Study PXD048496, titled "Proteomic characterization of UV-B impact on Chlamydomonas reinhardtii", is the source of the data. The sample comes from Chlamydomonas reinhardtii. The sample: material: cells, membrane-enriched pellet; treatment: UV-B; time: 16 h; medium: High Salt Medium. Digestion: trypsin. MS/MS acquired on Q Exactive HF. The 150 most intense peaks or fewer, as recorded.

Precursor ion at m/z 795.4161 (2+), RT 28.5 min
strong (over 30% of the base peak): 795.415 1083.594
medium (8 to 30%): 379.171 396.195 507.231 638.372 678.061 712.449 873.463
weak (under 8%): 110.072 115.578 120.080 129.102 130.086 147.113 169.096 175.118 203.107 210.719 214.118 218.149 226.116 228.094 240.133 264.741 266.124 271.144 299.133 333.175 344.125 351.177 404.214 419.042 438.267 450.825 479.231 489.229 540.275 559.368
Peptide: [Formyl]-AAAHQPVAVAIEADAK
How sure: 30%
Peak annotations:
m/z 795.415: p++
m/z 1083.594: y11+
m/z 873.463: b9+
m/z 507.231: b5+
m/z 379.171: b4+
m/z 404.214: y4+
m/z 489.229: b5-H2O+
m/z 351.177: a4+
m/z 266.124: internal HQ
m/z 110.072: immonium H
m/z 333.175: y3+
m/z 129.102: y1-H2O+
m/z 218.149: y2+
m/z 226.116: internal QP
m/z 147.113: y1+
m/z 214.118: a3+
m/z 130.086: y1-NH3+